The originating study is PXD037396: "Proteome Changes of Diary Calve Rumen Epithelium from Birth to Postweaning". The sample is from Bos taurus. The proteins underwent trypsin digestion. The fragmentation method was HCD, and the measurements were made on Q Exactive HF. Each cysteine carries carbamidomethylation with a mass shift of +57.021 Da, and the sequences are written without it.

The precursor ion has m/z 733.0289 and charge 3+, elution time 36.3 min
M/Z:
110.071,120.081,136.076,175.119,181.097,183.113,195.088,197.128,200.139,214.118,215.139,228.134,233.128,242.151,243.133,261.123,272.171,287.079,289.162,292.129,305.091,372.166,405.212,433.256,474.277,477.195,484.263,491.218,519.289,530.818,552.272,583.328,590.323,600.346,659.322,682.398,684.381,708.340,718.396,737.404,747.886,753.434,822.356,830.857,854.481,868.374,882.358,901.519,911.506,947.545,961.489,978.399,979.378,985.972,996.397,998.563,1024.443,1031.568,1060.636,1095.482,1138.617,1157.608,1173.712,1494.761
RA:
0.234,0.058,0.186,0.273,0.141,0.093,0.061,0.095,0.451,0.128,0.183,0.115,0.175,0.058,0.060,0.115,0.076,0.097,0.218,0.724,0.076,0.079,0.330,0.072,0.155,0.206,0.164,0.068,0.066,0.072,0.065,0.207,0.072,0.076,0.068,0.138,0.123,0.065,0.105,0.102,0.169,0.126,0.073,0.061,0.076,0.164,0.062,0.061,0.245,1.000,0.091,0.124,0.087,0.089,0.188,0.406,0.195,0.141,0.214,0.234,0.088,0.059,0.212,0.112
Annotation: 175.12 y1 | 484.26 y4 | 583.33 y5 | 682.40 y6 | 753.43 y7 | 854.48 y8 | 911.51 y9 | 1138.62 y11 | 228.13 b2 | 200.14 a2 | 477.20 int. PYTD | 110.07 H immonium | 136.08 Y immonium
Likeliest peptide: NIPYTDPSGNNLGTAVVTAHR, 0.90
Chemical formula: C94H149N29O32 | Calculated mass: 2196.0923 Da | Precursor mass error: -12.5 ppm | Explained intensity: 25% | Bond coverage: 9 of 20 | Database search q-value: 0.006 | Species: Bos taurus | Observed mass: 2196.065 Da | Residues whose order the peaks leave open: N1-I2, P3-N10, N11-L12, T18-H20